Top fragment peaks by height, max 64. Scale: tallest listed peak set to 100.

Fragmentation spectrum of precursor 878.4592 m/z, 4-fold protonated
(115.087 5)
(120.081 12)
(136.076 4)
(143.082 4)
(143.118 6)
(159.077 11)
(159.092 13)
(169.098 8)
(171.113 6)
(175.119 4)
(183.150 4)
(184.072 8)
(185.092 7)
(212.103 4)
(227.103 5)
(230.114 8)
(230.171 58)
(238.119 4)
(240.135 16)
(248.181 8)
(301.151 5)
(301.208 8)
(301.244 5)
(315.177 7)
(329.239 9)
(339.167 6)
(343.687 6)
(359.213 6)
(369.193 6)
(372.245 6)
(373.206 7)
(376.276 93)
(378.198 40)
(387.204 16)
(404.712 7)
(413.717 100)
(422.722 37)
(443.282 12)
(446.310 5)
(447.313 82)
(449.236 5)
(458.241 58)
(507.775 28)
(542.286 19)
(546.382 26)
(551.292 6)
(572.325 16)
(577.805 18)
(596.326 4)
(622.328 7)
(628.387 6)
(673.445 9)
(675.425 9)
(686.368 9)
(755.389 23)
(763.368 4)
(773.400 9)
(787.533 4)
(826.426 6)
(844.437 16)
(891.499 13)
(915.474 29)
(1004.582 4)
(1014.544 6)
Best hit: [+229.1629]-AAAEGGSAAVSAAAVDFSPTGTTTWISEEVAK[+229.1629]
ID confidence: very high
PTMs: a TMT 6/10/11-plex tag on the N-terminus and a TMT 6/10/11-plex tag on K32
Molecular formula: C148[13C]8H246N36[15N]2O53
Error: +4.1 ppm
Bond coverage: 15 of 31
Organism: Emiliania huxleyi
Peak identities: y1 376.276, y2 447.313, y3 546.382, y4 675.425, y6 891.499, y7 1004.582, b1 301.208, b2 372.245, b3 443.282, b4 572.325, b6 686.368, b7 773.400, b8 844.437, b9 915.474, b10 1014.544, b7-H2O 755.389, int(SAA-H2O) 212.103, int(SAA) 230.114, int(SAAA) 301.151, int(WIS-H2O) 369.193, int(WIS) 387.204, imm F 120.081, imm W 159.092, cleaved tag 230.171

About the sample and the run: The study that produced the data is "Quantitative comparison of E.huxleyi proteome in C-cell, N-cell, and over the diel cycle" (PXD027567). Derived from Emiliania huxleyi. Proteolysis was carried out with trypsin. Acquisition: HCD on Q Exactive HF.